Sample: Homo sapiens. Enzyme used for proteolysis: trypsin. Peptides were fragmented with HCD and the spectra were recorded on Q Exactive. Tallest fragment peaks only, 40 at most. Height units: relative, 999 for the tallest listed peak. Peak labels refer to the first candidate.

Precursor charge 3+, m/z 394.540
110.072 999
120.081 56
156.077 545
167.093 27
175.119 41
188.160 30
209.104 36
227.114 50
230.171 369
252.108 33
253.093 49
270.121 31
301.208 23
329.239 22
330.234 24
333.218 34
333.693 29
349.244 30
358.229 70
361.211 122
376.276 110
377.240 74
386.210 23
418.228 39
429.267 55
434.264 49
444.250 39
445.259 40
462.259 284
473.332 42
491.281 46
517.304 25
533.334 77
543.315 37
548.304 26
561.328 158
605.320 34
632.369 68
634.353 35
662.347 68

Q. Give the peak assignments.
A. [(110.07, "imm H"), (120.08, "imm F"), (156.08, "y1"), (230.17, "intact tag"), (252.11, "y2-H2O"), (253.09, "y2-NH3"), (270.12, "y2"), (349.24, "a1"), (377.24, "b1"), (491.28, "b2"), (548.30, "b3"), (605.32, "b4"), (634.35, "a5"), (662.35, "b5")]

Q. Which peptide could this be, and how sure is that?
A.
  (+229.16)-FNGGGHINH 0.99